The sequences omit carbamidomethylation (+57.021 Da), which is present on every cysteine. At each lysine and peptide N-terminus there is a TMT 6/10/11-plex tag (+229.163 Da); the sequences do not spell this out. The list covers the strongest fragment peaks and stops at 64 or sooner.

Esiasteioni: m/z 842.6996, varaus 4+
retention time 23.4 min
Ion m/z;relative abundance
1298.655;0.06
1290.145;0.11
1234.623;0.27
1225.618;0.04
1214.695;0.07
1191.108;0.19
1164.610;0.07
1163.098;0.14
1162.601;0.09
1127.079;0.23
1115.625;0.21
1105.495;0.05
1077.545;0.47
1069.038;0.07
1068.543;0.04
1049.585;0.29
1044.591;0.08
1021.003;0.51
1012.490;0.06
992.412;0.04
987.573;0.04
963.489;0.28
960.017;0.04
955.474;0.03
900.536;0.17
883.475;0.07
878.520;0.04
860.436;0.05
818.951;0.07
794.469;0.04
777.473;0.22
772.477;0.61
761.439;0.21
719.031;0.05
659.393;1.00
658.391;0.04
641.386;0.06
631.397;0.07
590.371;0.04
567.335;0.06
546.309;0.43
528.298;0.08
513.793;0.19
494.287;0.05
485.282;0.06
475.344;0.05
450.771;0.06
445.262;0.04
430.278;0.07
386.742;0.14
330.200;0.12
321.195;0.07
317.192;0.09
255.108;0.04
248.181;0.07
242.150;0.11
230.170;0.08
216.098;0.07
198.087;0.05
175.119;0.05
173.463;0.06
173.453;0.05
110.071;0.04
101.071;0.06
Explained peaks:
659.39 → b4
772.48 → b5
1021.00 → y16^2
1077.55 → y17^2
546.31 → b3
1049.59 → y10
963.49 → y15^2
1234.62 → y21^2
1127.08 → y18^2
777.47 → y7
1115.63 → b9
761.44 → y12^2
1191.11 → y20^2
900.54 → b6
1163.10 → y19^2 iso1
1290.15 → y22-NH3^2
242.15 → int IQ
317.19 → y3
1162.60 → y19^2
230.17 → cleaved tag
528.30 → b3-H2O
1044.59 → b8
818.95 → y13^2
631.40 → a4
216.10 → int QS
1164.61 → y11
883.48 → y14^2
1069.04 → y17-NH3^2
430.28 → y4
1214.70 → b10
567.34 → y5
101.07 → imm Q
1012.49 → y16-NH3^2
641.39 → b4-H2O
1298.66 → y22^2
175.12 → y1
198.09 → int QS-H2O
445.26 → b2
878.52 → y8
987.57 → b7
1068.54 → y17-H2O^2
1225.62 → y21-H2O^2
110.07 → imm H
Call: SQTIIQSGAVIDCEDKN[Deamidated]GNTPLHIAAR 0.98
Modifications: deamidation on N17; Calculated monoisotopic mass: 3366.7607 Da; Intensity explained: 84%; Protein match: Serine/threonine-protein phosphatase 6 regulatory ankyrin repeat subunit A (ANKRD28, O15084); Position in protein: 322-348

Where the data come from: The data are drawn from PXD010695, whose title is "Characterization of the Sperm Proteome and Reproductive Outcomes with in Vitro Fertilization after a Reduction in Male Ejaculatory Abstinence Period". organism=Homo sapiens. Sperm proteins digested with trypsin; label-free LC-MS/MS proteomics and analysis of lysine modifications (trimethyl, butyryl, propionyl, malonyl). Sample conditions: material: sperm from semen; clinical group: normal. The enzyme used for digestion was trypsin. Measured on Orbitrap Fusion (HCD).